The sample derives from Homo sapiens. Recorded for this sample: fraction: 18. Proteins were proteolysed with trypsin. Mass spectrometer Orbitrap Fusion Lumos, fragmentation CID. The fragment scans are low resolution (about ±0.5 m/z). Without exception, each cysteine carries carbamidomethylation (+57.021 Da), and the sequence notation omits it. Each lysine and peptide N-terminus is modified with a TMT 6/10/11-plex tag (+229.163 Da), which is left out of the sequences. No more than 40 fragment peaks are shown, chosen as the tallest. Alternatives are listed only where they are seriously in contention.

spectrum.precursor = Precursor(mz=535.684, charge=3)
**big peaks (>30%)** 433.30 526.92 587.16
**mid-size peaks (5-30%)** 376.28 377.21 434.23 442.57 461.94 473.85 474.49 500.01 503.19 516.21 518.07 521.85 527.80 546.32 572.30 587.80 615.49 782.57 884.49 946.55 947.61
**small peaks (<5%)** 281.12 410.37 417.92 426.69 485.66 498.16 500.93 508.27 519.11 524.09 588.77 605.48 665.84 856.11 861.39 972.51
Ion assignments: 376.28 y1, 433.30 y2, 546.32 y3, 946.55 b6, 473.85 b6++, 587.16 b8++, 615.49 b9++, 947.61 b6 isotope
Best candidate: VLVYELLLGK
Estimated confidence: firm
Mods: only the fixed ones; Chemical formula: C72[13C]8H135N13[15N]2O18; Intensity explained: 48%; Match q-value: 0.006; Protein's organism: Homo sapiens; Measured neutral mass: 1604.030 Da; Order not shown by the fragments: V1-L6